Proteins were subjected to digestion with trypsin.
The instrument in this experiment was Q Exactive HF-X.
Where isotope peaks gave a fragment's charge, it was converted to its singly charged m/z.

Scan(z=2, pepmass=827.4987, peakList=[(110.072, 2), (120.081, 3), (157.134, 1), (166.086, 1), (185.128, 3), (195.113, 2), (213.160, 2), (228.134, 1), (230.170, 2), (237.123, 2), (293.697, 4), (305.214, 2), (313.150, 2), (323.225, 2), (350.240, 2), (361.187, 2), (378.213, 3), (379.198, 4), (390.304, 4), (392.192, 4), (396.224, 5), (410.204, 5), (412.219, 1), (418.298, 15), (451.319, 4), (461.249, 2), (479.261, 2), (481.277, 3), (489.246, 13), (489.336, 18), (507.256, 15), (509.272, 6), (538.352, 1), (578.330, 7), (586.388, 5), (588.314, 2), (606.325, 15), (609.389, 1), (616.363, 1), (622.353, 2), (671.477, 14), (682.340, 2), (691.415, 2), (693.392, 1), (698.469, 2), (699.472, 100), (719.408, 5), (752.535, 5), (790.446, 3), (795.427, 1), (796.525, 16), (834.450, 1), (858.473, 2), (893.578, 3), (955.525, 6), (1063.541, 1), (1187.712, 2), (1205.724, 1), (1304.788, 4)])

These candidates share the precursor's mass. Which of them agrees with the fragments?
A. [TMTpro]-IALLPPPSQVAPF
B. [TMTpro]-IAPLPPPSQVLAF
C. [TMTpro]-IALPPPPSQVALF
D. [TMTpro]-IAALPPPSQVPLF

B. The number of matched b and y ions is 3 for A, 12 for B, 10 for C and 3 for D.

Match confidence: 99%
Fragment ions:
166.086 y1
237.123 y2
858.473 y8
955.525 y9
418.298 b1
489.336 b2
586.388 b3
699.472 b4
796.525 b5
893.578 b6
1205.724 b9
1304.788 b10
1187.712 b9-H2O
390.304 a1
671.477 a4
157.134 internal LA-CO
185.128 internal LA
195.113 internal PP
213.160 internal VL
228.134 internal QV
313.150 internal PSQ
379.198 internal PPPS
410.204 internal PPSQ
412.219 internal PSQV
507.256 internal PPPSQ
509.272 internal PPSQV
606.325 internal PPPSQV
622.353 internal PPSQVL
120.081 immonium F
305.214 intact tag